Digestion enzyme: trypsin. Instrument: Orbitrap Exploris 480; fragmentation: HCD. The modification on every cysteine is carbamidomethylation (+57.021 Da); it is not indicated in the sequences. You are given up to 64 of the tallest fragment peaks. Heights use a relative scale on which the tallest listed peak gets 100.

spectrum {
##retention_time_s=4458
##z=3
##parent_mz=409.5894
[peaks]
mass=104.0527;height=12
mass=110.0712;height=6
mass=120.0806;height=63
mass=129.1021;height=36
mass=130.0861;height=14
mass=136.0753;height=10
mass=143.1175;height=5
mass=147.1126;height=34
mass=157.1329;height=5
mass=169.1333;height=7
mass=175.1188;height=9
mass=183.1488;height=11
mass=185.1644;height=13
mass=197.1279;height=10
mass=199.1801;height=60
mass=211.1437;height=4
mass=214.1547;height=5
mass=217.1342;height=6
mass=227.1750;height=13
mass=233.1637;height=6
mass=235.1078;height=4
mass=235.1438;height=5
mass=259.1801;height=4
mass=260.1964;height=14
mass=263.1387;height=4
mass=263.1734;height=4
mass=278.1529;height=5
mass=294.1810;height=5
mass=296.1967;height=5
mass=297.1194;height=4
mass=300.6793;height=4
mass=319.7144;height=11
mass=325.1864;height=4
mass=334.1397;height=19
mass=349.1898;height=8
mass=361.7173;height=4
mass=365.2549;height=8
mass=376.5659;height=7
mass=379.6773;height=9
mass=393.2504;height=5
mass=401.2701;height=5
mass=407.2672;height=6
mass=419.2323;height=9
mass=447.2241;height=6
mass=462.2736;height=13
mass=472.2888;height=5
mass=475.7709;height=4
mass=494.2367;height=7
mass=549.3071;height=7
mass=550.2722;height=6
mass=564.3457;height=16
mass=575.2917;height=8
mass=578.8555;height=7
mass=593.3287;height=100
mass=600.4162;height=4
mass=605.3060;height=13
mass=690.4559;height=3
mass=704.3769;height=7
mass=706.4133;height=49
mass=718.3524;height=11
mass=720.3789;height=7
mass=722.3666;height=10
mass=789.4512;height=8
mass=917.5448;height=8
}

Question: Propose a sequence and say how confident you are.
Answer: VPLKDVLLAMK
Conf.: high

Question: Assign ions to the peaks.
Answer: 129.1021 = y1-18, 147.1126 = y1, 564.3457 = y10^2, 130.0861 = y1-17, 462.2736 = y4, 104.0527 = immonium M, 197.1279 = b2, 789.4512 = y7, 917.5448 = y8, 349.1898 = y3, 376.5659 = y10^3, 169.1333 = a2, 278.1529 = y2, 211.1437 = b4-17^2